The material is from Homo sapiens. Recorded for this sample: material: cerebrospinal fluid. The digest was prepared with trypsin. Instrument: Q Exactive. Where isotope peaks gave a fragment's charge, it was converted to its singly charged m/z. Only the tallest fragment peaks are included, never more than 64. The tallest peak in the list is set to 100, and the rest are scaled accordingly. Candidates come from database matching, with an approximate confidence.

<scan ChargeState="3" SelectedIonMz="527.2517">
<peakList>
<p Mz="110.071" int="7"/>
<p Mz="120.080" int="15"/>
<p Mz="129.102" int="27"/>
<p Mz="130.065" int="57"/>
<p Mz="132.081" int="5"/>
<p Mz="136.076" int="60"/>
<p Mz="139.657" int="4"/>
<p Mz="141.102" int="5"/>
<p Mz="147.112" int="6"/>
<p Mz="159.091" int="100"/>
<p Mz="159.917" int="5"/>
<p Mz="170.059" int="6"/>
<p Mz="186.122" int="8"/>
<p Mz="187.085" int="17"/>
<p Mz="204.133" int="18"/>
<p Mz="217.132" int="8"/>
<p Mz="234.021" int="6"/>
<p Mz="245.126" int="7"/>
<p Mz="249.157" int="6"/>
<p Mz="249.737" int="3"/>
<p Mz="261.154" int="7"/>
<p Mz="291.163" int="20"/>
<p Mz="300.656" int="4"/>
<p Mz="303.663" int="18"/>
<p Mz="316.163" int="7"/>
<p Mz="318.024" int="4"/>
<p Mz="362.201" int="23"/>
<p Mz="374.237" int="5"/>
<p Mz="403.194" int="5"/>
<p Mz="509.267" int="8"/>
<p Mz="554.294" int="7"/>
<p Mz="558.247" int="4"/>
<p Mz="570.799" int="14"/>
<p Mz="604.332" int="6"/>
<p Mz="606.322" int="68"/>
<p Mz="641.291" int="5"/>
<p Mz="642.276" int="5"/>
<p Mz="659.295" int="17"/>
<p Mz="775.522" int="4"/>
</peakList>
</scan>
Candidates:
  (cam)-KAADDTWEPFASGK [fair]
  K(cam)AADDTWEPFASGK [speculative]
  KAADD(cam)TWEPFASGK [speculative]
  KAAD(cam)DTWEPFASGK [speculative]
The peaks do not settle the modification site.
Protein: Transthyretin (TTR, P02766) | Location: 55-68
Annotation (first sequence): 147.112 -> y1, 204.133 -> y2, 291.163 -> y3, 362.201 -> y4, 509.267 -> y5, 606.322 -> y6, 303.663 -> y6²⁺, 186.122 -> b1, 558.247 -> b5, 659.295 -> b6, 129.102 -> y1-H2O, 120.080 -> b2-H2O²⁺, 217.132 -> internal PF-CO, 245.126 -> internal PF, 316.163 -> internal PFA, 403.194 -> internal PFAS, 159.091 -> imm(W)